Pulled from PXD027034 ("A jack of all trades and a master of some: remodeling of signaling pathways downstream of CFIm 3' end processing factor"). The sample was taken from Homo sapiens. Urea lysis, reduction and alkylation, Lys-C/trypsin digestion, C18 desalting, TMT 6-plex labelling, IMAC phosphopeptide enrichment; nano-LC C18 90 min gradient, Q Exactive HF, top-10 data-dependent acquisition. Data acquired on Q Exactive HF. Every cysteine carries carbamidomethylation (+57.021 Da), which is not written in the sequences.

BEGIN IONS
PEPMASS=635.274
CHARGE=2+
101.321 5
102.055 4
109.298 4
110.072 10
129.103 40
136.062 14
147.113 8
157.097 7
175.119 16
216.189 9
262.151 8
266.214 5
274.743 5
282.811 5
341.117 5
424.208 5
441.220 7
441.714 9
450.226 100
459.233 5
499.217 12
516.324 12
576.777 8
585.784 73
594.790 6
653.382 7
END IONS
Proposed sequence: no reliable match
Measured neutral mass: 1268.533 Da